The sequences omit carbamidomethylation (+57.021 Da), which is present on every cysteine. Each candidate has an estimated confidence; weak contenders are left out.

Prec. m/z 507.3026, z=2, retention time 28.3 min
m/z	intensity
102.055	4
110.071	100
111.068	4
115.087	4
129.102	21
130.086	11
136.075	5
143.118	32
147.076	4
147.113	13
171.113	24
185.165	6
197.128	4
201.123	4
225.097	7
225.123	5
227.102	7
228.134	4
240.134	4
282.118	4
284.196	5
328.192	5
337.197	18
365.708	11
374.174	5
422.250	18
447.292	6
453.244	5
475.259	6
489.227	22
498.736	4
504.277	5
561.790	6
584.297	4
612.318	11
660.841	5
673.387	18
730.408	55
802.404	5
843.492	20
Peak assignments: 102.055 immonium E, 129.102 y1-18, 130.086 y1-17, 143.118 a2, 147.113 y1, 171.113 b2, 201.123 y2-17, 227.102 int. PE, 284.196 b3, 328.192 y6-18^2, 337.197 y6^2, 365.708 y7^2, 422.250 y8^2, 447.292 y4, 673.387 y6, 730.408 y7, 843.492 y8
Match: GLLGPETKAK (confidence 0.99)
PTMs: none | Formula: C45H80N12O14 | Calculated mass: 1012.5917 Da | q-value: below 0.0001 | From protein: Disks large-associated protein 3 (DLGAP3, O95886) | Residues: 352-361

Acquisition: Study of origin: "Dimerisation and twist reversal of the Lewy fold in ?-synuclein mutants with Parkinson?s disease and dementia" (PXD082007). Species sampled: Homo sapiens. Experimental condition: material: brain; extract: sarkosyl-insoluble fraction; clinical group: Parkinson's disease; method: label-free LC-MS/MS, Q Exactive Plus. Digestion enzyme: trypsin. MS/MS fragmentation: HCD.